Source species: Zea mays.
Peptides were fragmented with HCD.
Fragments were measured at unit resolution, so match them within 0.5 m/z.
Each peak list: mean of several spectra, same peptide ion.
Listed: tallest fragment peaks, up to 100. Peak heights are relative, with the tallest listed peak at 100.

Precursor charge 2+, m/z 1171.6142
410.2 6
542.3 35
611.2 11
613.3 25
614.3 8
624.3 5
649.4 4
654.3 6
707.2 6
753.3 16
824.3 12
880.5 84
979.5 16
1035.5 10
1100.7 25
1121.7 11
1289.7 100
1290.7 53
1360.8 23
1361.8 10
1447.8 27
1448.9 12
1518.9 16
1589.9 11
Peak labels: 542.3 [y6], 613.3 [y7], 880.5 [y10], 979.5 [y11], 1121.7 [y13], 1289.7 [y15], 1360.8 [y16], 1447.8 [y17], 1518.9 [y18], 1589.9 [y19], 1100.7 [y27^2], 624.3 [b9], 753.3 [b10], 824.3 [b11], 1035.5 [b14-18], 614.3 [y7 M+1], 1290.7 [y15 M+1], 1361.8 [y16 M+1], 1448.9 [y17 M+1]
Peptide: AAPAAGAGGEAASAPAAAVPAVAPGAAAR
How sure: 0.90
Theoretical neutral mass: 2341.2139 Da
Explained intensity: 94%
Residues whose order the peaks leave open: P3-G9, P15-A16, P20-V22, P24-R29